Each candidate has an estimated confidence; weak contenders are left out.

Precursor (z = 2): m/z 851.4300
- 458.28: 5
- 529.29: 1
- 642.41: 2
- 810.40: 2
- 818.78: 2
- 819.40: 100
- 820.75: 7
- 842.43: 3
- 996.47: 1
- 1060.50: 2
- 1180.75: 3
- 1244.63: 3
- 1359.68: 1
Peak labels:
| m/z | ion |
|---|---|
| 458.28 | b2 |
| 529.29 | b3 |
| 642.41 | b4 |
| 842.43 | prec-18(2+) |
| 1244.63 | y12 |
Potential peptides:
1) [+229.1629]-LDALSSM[+15.9949]GGVMGYR (weak, 50%)
2) [+229.1629]-LDALSSMGGVM[+15.9949]GYR (weak, 40%)
Protein: NAD(P) transhydrogenase, mitochondrial (PAPYR_8461, B0F474)
Observed mass: 1700.845 Da

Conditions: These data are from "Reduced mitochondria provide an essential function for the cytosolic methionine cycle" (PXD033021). Species of origin: Paratrimastix pyriformis. The sample: material: cells; tmt channels: differential centrifugation subcellular fractions (LOPIT). Cleavage enzyme: trypsin. Spectra were recorded on Orbitrap Fusion using CID fragmentation. Fragments were measured at unit resolution, so match them within 0.5 m/z.